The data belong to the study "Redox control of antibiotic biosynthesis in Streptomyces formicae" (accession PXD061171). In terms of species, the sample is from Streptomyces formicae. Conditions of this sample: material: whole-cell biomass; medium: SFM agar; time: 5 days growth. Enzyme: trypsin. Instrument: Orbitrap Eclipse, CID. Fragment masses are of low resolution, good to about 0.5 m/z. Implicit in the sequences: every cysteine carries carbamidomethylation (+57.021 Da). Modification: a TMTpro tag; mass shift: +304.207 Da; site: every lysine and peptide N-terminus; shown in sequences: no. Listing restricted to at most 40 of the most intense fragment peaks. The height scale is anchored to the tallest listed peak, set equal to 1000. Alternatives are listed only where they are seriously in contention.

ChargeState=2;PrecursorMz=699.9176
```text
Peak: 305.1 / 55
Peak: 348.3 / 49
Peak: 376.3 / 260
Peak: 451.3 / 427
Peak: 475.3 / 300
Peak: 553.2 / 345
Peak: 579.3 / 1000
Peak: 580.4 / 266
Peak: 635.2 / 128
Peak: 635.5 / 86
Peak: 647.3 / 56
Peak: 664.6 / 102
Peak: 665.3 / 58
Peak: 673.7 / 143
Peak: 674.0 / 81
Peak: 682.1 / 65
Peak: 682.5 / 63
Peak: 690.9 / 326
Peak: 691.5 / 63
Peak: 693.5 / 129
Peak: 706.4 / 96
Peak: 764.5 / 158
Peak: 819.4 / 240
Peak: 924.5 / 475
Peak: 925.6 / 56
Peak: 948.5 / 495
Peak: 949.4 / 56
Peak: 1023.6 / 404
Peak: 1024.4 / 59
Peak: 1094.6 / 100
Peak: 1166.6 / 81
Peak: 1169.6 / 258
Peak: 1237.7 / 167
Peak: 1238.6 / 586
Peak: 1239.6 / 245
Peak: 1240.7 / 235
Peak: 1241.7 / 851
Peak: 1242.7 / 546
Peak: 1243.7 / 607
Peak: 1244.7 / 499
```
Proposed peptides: {"AVCALEK": "99%"}
Modified residues: only the fixed ones
Molecular formula: C49[13C]14H109N11[15N]4O17S
Calculated monoisotopic mass: 1397.8198 Da
Precursor mass error: +0.6 ppm
Explained intensity: 38%
From protein: D-inositol 3-phosphate glycosyltransferase (KY5_0165c, A0A291Q0Y9)
Observed mass: 1397.821 Da
Order not shown by the fragments: none
Marked peaks:
| m/z | ion |
|---|---|
| 348.3 | a1+ |
| 376.3 | b1+ |
| 451.3 | y1+ |
| 475.3 | b2+ |
| 580.4 | y2+ |
| 635.2 | b3+ |
| 690.9 | precursor-H2O++ |
| 693.5 | y3+ |
| 706.4 | b4+ |
| 764.5 | y4+ |
| 819.4 | b5+ |
| 924.5 | y5+ |
| 925.6 | y5+ isotope |
| 948.5 | b6+ |
| 949.4 | b6+ isotope |
| 1023.6 | y6+ |
| 1024.4 | y6+ isotope |